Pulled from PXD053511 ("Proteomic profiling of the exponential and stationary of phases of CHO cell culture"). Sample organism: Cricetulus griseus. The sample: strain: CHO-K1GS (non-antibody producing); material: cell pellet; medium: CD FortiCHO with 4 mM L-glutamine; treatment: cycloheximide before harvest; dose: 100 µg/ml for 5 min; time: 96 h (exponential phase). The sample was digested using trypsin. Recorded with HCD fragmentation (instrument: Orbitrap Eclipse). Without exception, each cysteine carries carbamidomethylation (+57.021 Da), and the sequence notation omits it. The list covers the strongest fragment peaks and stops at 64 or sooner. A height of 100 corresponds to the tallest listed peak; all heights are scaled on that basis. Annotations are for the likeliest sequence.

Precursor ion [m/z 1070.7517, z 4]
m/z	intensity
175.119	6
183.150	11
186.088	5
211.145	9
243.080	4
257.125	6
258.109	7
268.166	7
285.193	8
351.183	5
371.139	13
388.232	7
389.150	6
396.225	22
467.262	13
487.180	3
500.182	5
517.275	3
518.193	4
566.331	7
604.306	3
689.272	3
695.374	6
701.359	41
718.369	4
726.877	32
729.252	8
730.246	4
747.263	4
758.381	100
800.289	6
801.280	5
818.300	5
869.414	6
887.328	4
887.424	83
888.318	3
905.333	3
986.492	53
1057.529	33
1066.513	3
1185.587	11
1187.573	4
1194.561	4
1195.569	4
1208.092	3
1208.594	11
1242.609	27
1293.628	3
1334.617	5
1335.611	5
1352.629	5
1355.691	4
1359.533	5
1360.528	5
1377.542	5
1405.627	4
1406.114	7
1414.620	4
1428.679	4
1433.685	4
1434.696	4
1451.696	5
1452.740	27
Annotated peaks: 175.119 = y1; 388.232 = y3; 517.275 = y4; 604.306 = y5; 701.359 = y6; 351.183 = y6²⁺; 758.381 = y7; 887.424 = y8; 986.492 = y9; 1057.529 = y10; 1185.587 = y11; 1242.609 = y12; 1355.691 = y13; 1452.740 = y14; 726.877 = y14²⁺; 389.150 = b3; 518.193 = b4; 747.263 = b6; 818.300 = b7; 905.333 = b8; 1377.542 = b12; 1414.620 = b25²⁺; 869.414 = y8-H2O; 718.369 = y14-NH3²⁺; 243.080 = b2-H2O; 371.139 = b3-H2O; 500.182 = b4-H2O; 729.252 = b6-H2O; 800.289 = b7-H2O; 801.280 = b7-NH3; 887.328 = b8-H2O; 1359.533 = b12-H2O; 1360.528 = b12-NH3; 1405.627 = b25-H2O²⁺; 1406.114 = b25-NH3²⁺; 183.150 = int(PL-CO); 186.088 = int(QG); 211.145 = int(PL); 257.125 = int(GQA); 258.109 = int(QE); 268.166 = int(PLG); 396.225 = int(PLGQ); 467.262 = int(PLGQA); 487.180 = int(QEND); 566.331 = int(PLGQAV)
First choice: EMQENDASMQNVVFDYLHATAFQGTPLGQAVEGPSENVR [0.99]
Modifications: none
Formula: C183H279N51O64S2
Theoretical neutral mass: 4278.9586 Da
Error: +4.4 ppm
Bond coverage: 19 of 38
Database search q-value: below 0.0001